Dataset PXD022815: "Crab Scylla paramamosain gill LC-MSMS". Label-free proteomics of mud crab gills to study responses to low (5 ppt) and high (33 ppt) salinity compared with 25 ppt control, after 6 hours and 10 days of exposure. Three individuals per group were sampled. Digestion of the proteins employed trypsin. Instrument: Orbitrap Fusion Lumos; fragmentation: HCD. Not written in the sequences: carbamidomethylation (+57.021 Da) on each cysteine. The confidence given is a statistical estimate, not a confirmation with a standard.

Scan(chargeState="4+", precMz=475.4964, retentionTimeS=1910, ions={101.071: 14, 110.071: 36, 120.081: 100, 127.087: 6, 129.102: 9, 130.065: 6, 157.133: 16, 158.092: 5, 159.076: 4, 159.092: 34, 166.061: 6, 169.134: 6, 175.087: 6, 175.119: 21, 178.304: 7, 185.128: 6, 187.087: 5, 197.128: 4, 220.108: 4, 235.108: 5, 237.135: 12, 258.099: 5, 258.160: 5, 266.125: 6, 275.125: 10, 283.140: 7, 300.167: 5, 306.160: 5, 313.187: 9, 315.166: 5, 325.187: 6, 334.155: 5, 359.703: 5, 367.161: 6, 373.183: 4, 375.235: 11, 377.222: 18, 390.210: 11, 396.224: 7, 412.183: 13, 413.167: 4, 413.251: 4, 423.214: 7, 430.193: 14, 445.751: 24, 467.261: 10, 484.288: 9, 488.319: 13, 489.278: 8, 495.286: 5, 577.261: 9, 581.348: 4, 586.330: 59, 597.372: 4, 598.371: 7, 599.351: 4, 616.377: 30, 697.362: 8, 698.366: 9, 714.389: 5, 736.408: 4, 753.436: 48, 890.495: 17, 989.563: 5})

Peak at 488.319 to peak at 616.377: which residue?
That is a gap of 128.058, so it matches glutamine (Q) (residue mass 128.059).

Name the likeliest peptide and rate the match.
KGEN[Deamidated]FFWVHHQLTVR
Reliability: 0.98
Not ruled out: -

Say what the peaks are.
{"y1": 175.119, "y3": 375.235, "y4": 488.319, "y5": 616.377, "y6": 753.436, "y6(2+)": 377.222, "y7": 890.495, "y7(2+)": 445.751, "y8": 989.563, "y8(2+)": 495.286, "b3": 315.166, "b4": 430.193, "b5": 577.261, "y1-NH3": 158.092, "y5-H2O": 598.371, "y5-NH3": 599.351, "y6-NH3": 736.408, "b4-H2O": 412.183, "b4-NH3": 413.167, "internal-VH": 237.135, "internal-HQ": 266.125, "internal-HH": 275.125, "internal-FW-CO": 306.160, "internal-FW": 334.155, "internal-WVH": 423.214, "Q immonium": 101.071, "H immonium": 110.071, "F immonium": 120.081, "W immonium": 159.092}

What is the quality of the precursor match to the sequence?
Calculated m/z 475.4970 implies an error of -1.2 ppm.